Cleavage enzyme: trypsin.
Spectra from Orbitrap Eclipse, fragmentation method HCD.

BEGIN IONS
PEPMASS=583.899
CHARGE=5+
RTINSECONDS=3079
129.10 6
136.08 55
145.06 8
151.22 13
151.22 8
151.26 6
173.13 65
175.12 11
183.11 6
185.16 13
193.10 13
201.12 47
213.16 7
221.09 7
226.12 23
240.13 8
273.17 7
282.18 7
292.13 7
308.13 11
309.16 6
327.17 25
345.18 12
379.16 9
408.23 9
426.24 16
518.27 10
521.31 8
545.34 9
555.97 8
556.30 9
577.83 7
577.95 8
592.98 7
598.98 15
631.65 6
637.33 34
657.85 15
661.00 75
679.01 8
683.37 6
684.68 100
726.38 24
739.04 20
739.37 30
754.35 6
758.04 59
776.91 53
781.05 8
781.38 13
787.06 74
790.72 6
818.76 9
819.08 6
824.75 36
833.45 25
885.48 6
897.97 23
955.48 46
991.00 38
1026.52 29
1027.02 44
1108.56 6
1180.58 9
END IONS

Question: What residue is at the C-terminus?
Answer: Arginine (R).

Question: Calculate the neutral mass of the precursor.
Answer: 2914.459 Da, found by subtracting 1.00728 from the m/z and multiplying the difference by 5.

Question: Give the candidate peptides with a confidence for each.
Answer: GSVTVLSGYAADEITHC(+57.02)IRPQDIKER (99%)

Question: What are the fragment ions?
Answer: 136.08 immonium Y, 145.06 b2, 173.13 internal-VT-CO, 175.12 y1, 185.16 internal-VL-CO, 193.10 internal-GY-CO, 201.12 internal-VT, 213.16 internal-VL, 221.09 internal-GY, 226.12 b3-H2O, 273.17 y4 2+, 292.13 internal-GYA, 308.13 internal-SGY, 327.17 b4-H2O, 345.18 b4, 379.16 internal-SGYA, 426.24 b5-H2O, 518.27 y12 3+, 545.34 y4, 555.97 y13 3+, 556.30 y13 3+ isotope, 577.83 y9 2+, 598.98 y14 3+, 637.33 y15 3+, 657.85 y10 2+, 661.00 y16 3+, 683.37 b8-H2O, 684.68 y17 3+, 726.38 y11 2+, 739.04 y18 3+, 739.37 y18 3+ isotope, 758.04 y19 3+, 776.91 y12 2+, 787.06 y20 3+, 824.75 y21 3+, 833.45 y13 2+, 885.48 y7, 897.97 y14 2+, 955.48 y15 2+, 991.00 y16 2+, 1026.52 y17 2+, 1027.02 y17 2+ isotope

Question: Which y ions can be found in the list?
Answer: y1, y4, y7, y9, y10, y11, y12, y13, y14, y15, y16, y17, y18, y19, y20 and y21.

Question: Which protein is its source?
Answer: RNA demethylase ALKBH5 (ALKBH5, Q6P6C2), residues 251 to 276.